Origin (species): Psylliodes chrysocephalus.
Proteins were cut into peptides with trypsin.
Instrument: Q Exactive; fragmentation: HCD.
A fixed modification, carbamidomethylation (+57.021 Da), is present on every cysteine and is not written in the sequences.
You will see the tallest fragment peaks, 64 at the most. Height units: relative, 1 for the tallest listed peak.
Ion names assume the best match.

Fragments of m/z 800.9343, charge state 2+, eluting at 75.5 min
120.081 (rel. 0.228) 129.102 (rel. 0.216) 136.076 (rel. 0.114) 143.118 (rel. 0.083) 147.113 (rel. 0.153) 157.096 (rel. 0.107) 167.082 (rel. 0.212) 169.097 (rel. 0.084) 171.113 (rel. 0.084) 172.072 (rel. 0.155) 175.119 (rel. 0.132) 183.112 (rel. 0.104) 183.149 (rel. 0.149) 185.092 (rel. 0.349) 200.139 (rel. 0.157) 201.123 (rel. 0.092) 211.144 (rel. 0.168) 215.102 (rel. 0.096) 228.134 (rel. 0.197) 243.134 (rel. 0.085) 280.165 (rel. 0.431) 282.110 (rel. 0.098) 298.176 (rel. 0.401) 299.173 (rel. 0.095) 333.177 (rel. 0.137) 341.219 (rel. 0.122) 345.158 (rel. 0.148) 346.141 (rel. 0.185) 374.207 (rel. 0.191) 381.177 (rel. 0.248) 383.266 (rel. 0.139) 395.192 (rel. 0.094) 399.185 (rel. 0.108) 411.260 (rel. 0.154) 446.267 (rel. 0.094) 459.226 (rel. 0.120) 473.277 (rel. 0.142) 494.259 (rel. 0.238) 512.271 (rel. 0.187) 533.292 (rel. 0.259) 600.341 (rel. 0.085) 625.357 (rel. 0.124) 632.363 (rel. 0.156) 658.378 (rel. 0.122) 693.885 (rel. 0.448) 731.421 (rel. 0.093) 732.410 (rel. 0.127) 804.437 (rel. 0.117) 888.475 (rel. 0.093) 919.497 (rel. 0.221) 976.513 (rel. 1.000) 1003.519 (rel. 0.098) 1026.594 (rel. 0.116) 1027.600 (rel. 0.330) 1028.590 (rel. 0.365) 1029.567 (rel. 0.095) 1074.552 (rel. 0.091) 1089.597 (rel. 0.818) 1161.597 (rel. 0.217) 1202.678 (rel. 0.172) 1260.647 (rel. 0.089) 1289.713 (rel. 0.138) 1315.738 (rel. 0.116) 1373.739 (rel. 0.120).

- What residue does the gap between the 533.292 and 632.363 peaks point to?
  Spacing 99.071 -> valine (V), residue mass 99.068.

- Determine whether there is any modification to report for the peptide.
  No.

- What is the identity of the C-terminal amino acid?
  The residue is lysine (K).

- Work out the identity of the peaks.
  y1 +K	147.113
y3 +AD	333.177
y4 +I	446.267
y5 +S	533.292
y6 +V	632.363
y7 +V	731.421
y9 +GM	919.497
y10 +G	976.513
y11 +I	1089.597
y12 +I	1202.678
y13 +S	1289.713
y14^2 +P	693.885
b2 +VD	215.102
b4 +PS	399.185
b5 +I	512.271
b6 +I	625.357
y1-H2O	129.102
b4-H2O	381.177
b5-H2O	494.259
int IGG	228.134
int PSI-H2O	280.165
int PSI	298.176
int IIGG	341.219
int GGMV	345.158
int PSII	411.260

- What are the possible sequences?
  VDPSIIGGMVVSIADK - very high